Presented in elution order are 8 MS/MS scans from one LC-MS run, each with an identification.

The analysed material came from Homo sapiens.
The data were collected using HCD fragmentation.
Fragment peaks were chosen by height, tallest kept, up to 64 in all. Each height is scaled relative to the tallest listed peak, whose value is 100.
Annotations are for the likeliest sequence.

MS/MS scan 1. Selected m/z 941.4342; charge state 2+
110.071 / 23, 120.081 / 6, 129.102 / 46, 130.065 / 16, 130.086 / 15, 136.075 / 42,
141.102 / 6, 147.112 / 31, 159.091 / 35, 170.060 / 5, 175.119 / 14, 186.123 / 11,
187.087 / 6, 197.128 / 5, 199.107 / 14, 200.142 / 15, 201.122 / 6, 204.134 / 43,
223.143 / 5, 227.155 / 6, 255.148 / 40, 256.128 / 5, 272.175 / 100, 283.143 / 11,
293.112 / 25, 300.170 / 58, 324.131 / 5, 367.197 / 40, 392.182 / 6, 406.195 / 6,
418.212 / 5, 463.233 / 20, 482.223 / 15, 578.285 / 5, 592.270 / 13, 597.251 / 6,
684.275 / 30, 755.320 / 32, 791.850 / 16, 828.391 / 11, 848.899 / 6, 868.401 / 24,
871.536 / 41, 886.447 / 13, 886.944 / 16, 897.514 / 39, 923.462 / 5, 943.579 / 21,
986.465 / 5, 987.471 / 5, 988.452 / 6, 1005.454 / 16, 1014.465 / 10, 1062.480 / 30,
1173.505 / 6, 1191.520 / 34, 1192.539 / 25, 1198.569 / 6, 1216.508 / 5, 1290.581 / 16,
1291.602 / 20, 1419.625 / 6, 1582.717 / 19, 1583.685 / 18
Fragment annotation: y(1) (147.112); y(2) (204.134); y(3) (367.197); y(4) (482.223); y(5) (597.251); y(6) (684.275); y(7) (755.320); y(8) (868.401); y(9) (1005.454); y(10) (1062.480); y(11) (1191.520); y(12) (1290.581); y(13) (1419.625); y(14)^2+ (791.850); b(2) (300.170); b(3) (463.233); b(4) (592.270); b(8) (1014.465); b(10) (1198.569); y(1)-H2O (129.102); y(1)-NH3 (130.086); y(2)-H2O (186.123); y(11)-H2O (1173.505); a(2) (272.175); a(8) (986.465); YE internal (293.112); EGH internal (324.131); YEV internal (392.182); LYE internal (406.195); immonium H (110.071); immonium Y (136.075); immonium W (159.091); a(8) iso1 (987.471)
What it could be:
1. WLYEVEGHLASDDYGK (near certain)
Elemental formula: C86H120N20O28
Theoretical neutral mass: 1880.8581 Da
Precursor mass error: -2.3 ppm
Organism: Homo sapiens
Neutral mass: 1880.854 Da

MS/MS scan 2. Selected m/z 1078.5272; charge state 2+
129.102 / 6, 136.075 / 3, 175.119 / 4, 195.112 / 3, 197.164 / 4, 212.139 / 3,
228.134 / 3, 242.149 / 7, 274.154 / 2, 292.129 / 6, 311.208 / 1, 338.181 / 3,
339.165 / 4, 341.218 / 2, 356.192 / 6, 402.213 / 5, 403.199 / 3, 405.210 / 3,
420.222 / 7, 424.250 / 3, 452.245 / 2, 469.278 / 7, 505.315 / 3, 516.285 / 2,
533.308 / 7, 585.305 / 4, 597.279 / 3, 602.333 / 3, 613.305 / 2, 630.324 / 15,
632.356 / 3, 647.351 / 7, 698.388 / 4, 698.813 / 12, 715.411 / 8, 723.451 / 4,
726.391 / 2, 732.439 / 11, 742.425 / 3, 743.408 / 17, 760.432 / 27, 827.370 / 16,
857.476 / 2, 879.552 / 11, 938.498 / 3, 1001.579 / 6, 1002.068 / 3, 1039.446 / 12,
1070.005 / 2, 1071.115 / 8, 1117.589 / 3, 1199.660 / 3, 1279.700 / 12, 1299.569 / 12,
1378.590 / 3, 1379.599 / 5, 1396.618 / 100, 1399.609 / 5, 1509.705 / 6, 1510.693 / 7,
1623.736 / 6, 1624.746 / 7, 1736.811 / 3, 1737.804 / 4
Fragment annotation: y(1) (175.119); y(2) (338.181); y(4) (597.279); y(6) (827.370); y(8) (1039.446); y(10) (1299.569); y(11) (1396.618); y(11)^2+ (698.813); y(12) (1509.705); y(13) (1623.736); y(14) (1736.811); b(3) (420.222); b(4) (533.308); b(5) (647.351); b(6) (760.432); b(7) (857.476); b(9) (1117.589); y(11)-H2O (1378.590); y(11)-NH3 (1379.599); b(2)-H2O (274.154); b(3)-H2O (402.213); b(3)-NH3 (403.199); b(4)-NH3 (516.285); b(5)-NH3 (630.324); b(6)-H2O (742.425); b(6)-NH3 (743.408); a(4) (505.315); a(6) (732.439); precursor-NH3^2+ (1070.005); PP internal (195.112); LN internal (228.134); QL internal (242.149); YQ internal (292.129); LNL internal (341.218); QLN internal (356.192); YQL internal (405.210); QLNL internal (469.278); immonium Y (136.075); y(13) iso1 (1624.746); y(14) iso1 (1737.804)
What it could be:
1. KYQLNLPPYPDTEC[+57.0215]VYR (near certain)
Elemental formula: C98H146N24O29S
Theoretical neutral mass: 2155.0408 Da
Precursor mass error: -0.5 ppm
Organism: Homo sapiens
Neutral mass: 2155.040 Da

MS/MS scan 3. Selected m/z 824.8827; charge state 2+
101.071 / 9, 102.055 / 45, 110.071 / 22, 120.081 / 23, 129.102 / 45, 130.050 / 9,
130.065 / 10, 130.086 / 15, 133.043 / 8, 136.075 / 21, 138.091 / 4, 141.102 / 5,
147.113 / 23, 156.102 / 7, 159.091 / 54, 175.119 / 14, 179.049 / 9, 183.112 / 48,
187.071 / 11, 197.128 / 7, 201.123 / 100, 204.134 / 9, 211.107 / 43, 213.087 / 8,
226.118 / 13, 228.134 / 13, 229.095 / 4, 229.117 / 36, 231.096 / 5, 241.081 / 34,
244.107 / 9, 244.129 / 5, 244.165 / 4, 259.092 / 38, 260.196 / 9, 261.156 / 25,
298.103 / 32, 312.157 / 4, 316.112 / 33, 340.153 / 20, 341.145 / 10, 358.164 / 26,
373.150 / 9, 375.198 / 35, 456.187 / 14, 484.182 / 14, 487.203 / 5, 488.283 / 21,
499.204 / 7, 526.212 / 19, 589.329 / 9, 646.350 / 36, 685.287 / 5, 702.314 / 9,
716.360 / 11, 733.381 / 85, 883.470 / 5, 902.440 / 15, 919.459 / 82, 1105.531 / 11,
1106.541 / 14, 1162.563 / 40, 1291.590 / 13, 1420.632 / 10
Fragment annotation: y(1) (147.113); y(2) (261.156); y(3) (375.198); y(4) (488.283); y(5) (589.329); y(6) (646.350); y(7) (733.381); y(8) (919.459); y(9) (1105.531); y(10) (1162.563); y(11) (1291.590); y(12) (1420.632); b(2) (229.117); b(3) (358.164); b(4) (487.203); y(1)-H2O (129.102); y(1)-NH3 (130.086); y(2)-NH3 (244.129); y(7)-NH3 (716.360); y(8)-NH3 (902.440); y(12)-NH3^2+ (702.314); b(2)-H2O (211.107); b(3)-H2O (340.153); b(5)-H2O (526.212); a(1) (102.055); a(2) (201.123); EG internal (187.071); LN internal (228.134); NN internal (229.095); EE-CO internal (231.096); EE-H2O internal (241.081); GW internal (244.107); EE internal (259.092); EEG-H2O internal (298.103); EEG internal (316.112); EGW internal (373.150); immonium W (159.091); y(9) iso1 (1106.541)
What it could be:
1. EVEEGWWSGTLNNK (near certain)
Elemental formula: C73H105N19O25
Theoretical neutral mass: 1647.7529 Da
Precursor mass error: -1.2 ppm
Organism: Homo sapiens
Neutral mass: 1647.751 Da

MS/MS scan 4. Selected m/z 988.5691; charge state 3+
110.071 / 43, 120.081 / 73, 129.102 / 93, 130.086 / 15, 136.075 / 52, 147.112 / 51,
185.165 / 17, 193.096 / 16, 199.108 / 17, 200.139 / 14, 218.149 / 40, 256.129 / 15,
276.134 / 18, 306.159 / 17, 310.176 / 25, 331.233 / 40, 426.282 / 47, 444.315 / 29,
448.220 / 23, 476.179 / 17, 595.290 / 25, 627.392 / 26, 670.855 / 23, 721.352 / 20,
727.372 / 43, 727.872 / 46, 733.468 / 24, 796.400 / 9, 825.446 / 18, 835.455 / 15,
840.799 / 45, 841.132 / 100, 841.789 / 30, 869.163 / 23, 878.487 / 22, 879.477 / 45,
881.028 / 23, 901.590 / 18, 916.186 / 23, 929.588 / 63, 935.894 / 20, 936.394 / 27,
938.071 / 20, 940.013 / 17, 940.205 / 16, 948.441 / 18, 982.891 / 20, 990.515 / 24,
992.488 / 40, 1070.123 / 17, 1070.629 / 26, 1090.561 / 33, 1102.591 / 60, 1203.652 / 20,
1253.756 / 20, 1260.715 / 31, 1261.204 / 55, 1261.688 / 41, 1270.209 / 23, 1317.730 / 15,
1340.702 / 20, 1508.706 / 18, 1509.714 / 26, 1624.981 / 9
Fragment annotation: y(1) (147.112); y(2) (218.149); y(3) (331.233); y(4) (444.315); y(7) (825.446); y(9) (1090.561); y(10) (1203.652); y(11) (1340.702); y(11)^2+ (670.855); b(4) (426.282); b(7) (733.468); b(9) (929.588); b(13) (1253.756); b(13)^2+ (627.392); b(18)^2+ (881.028); b(21)^2+ (1070.123); y(1)-H2O (129.102); y(1)-NH3 (130.086); y(2)-H2O (200.139); y(24)-NH3^2+ (1261.204); a(2) (185.165); a(9) (901.590); precursor-NH3^3+ (982.891); immonium H (110.071); b(21)^2+ iso1 (1070.629)
What it could be:
1. LVGRPPLPVPAVGIGTVHLHQHEDILAK (very likely)
Elemental formula: C136H223N39O35
Theoretical neutral mass: 2962.6869 Da
Precursor mass error: -0.5 ppm
Organism: Homo sapiens
Neutral mass: 2962.685 Da

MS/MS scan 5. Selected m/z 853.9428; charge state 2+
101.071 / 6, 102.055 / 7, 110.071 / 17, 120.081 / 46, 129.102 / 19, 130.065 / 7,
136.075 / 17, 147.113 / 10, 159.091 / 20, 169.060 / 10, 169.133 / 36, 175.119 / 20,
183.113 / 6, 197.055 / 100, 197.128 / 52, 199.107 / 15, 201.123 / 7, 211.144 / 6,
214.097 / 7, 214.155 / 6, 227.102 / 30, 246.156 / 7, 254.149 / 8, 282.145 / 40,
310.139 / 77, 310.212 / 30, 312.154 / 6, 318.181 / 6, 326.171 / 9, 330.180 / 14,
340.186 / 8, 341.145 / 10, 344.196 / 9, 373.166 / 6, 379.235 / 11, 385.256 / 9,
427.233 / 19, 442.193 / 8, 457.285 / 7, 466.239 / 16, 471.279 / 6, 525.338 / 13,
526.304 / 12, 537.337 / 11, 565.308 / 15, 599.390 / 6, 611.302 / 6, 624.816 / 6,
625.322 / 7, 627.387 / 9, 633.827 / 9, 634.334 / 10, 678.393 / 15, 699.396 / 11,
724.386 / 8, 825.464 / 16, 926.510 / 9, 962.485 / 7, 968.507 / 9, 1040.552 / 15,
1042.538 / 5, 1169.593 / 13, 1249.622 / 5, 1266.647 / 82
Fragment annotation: y(1) (175.119); y(2) (246.156); y(4) (466.239); y(5) (565.308); y(6) (678.393); y(7) (825.464); y(8) (926.510); y(9) (1040.552); y(10) (1169.593); y(11) (1266.647); y(11)^2+ (633.827); y(11)-NH3 (1249.622); y(11)-H2O^2+ (624.816); b(2)-H2O (197.055); b(3)-H2O (310.139); PE-CO internal (199.107); LP internal (211.144); PE internal (227.102); LPE internal (340.186); PEN internal (341.145); PENT internal (442.193); immonium E (102.055); immonium F (120.081); immonium Y (136.075); y(11)-H2O^2+ iso1 (625.322); y(11)^2+ iso1 (634.334)
What it could be:
1. [+42.0106]-DGLLPENTFIVGYAR (near certain)
Elemental formula: C78H119N19O24
Theoretical neutral mass: 1705.8675 Da
Precursor mass error: +2.1 ppm
Organism: Homo sapiens
Neutral mass: 1705.871 Da

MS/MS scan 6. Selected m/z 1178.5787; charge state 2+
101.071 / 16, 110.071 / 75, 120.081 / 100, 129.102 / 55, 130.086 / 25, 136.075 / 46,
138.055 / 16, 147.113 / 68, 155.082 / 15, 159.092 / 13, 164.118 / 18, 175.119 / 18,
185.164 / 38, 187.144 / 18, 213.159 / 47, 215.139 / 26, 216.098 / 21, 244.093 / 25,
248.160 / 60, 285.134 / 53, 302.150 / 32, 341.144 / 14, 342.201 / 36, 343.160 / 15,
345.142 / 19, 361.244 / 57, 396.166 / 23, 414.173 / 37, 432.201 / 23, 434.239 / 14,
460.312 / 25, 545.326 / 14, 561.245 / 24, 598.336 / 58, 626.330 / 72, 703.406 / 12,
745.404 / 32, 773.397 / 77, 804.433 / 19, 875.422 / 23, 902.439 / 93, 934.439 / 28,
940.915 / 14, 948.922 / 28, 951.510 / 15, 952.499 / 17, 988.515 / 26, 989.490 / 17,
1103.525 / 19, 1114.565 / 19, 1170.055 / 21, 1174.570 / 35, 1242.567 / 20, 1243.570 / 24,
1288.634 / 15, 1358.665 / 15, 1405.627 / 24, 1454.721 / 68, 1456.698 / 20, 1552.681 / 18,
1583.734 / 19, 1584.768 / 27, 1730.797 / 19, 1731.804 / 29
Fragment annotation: y(1) (147.113); y(2) (248.160); y(3) (361.244); y(4) (460.312); y(6) (703.406); y(7) (804.433); y(8) (951.510); y(9) (1114.565); y(12) (1454.721); y(13) (1583.734); y(14) (1730.797); y(15)^2+ (934.439); b(2) (213.159); b(3) (342.201); b(5) (626.330); b(6) (773.397); b(7) (902.439); b(10) (1242.567); b(11) (1405.627); b(12) (1552.681); b(15)^2+ (948.922); y(1)-H2O (129.102); y(1)-NH3 (130.086); a(2) (185.164); a(5) (598.336); a(6) (745.404); precursor-NH3^2+ (1170.055); LT-CO internal (187.144); LT internal (215.139); TN internal (216.098); NE internal (244.093); FH internal (285.134); EPN internal (341.144); NEV internal (343.160); TNE internal (345.142); EFH-H2O internal (396.166); EFH internal (414.173); FHF internal (432.201); EFHF internal (561.245); immonium H (110.071); immonium F (120.081); immonium Y (136.075); b(10) iso1 (1243.570); y(14) iso1 (1731.804)
What it could be:
1. VLEFHFEPNEYFTNEVLTK (near certain)
Elemental formula: C111H158N24O33
Theoretical neutral mass: 2355.1423 Da
Precursor mass error: +0.2 ppm
Organism: Homo sapiens
Neutral mass: 2355.143 Da

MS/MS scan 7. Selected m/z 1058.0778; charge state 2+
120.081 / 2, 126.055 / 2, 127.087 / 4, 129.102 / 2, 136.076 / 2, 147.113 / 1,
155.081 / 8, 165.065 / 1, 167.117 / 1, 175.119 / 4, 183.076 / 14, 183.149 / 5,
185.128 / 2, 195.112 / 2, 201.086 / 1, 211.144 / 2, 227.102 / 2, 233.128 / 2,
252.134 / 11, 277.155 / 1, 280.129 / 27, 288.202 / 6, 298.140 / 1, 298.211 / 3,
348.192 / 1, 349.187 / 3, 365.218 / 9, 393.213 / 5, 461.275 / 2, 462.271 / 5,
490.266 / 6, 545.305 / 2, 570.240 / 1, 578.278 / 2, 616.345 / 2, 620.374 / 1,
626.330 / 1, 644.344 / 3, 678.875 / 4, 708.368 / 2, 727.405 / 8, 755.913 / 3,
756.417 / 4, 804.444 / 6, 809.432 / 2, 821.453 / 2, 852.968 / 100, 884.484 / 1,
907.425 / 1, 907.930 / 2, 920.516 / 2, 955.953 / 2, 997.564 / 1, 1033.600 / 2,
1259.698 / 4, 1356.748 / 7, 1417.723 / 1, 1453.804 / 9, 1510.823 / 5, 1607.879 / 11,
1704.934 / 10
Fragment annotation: y(1) (175.119); y(2) (288.202); y(4) (545.305); y(5) (708.368); y(6) (821.453); y(7) (920.516); y(8) (1033.600); y(10) (1259.698); y(11) (1356.748); y(11)^2+ (678.875); y(12) (1453.804); y(12)^2+ (727.405); y(13) (1510.823); y(13)^2+ (755.913); y(14) (1607.879); y(14)^2+ (804.444); y(15) (1704.934); y(15)^2+ (852.968); b(2) (201.086); b(3) (298.140); b(2)-H2O (183.076); b(3)-H2O (280.129); b(4)-H2O (393.213); b(5)-H2O (490.266); b(7)-H2O (644.344); GP-CO internal (127.087); GP internal (155.081); PP-CO internal (167.117); PL-CO internal (183.149); PP internal (195.112); PL internal (211.144); PE internal (227.102); PPG internal (252.134); IY internal (277.155); PPGP internal (349.187); GPLP internal (365.218); PLPPG internal (462.271); immonium Y (136.076); y(13)^2+ iso1 (756.417)
What it could be:
1. [+42.0106]-TGPLPPGPPPEIVIYQELR (near certain)
Elemental formula: C99H155N23O28
Theoretical neutral mass: 2114.1412 Da
Precursor mass error: -0.1 ppm
Organism: Homo sapiens
Neutral mass: 2114.141 Da

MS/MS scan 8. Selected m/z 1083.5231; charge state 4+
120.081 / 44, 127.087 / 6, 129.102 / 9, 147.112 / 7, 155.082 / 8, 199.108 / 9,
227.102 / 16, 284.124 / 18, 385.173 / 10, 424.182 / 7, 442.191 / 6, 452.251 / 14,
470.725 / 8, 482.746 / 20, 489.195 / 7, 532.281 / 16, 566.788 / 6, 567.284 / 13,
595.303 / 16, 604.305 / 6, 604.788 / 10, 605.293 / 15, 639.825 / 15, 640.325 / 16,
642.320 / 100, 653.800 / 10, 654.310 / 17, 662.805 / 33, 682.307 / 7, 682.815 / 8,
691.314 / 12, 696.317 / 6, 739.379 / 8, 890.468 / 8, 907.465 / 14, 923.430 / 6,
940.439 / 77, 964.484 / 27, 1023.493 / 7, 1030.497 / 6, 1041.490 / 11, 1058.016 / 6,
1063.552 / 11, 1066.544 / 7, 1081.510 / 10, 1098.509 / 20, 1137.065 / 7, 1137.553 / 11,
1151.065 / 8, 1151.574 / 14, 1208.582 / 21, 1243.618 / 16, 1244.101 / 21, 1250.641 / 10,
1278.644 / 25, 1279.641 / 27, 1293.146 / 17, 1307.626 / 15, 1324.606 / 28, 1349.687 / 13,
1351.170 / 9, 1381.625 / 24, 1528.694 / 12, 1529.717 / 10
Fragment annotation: y(1) (147.112); y(4) (452.251); y(5) (567.284); y(6) (696.317); y(8) (940.439); y(8)^2+ (470.725); y(9) (1041.490); y(10) (1098.509); y(12) (1324.606); y(12)^2+ (662.805); y(13) (1381.625); y(13)^2+ (691.314); y(14) (1528.694); b(5) (642.320); b(6) (739.379); y(1)-H2O (129.102); y(9)-H2O (1023.493); y(12)-H2O^2+ (653.800); y(13)-H2O^2+ (682.307); b(2)-NH3^2+ (127.087); GP internal (155.082); TP internal (199.108); PE internal (227.102); GPE internal (284.124); APSE internal (385.173); PFED internal (489.195); immonium F (120.081); y(13)-H2O^2+ iso1 (682.815)
What it could be:
1. RLQEDPPVGVSGAPSENNIMQWNAVIFGPEGTPFEDGTFK (very likely)
Elemental formula: C193H288N50O62S
Theoretical neutral mass: 4330.0641 Da
Precursor mass error: -0.2 ppm
Organism: Homo sapiens
Neutral mass: 4330.063 Da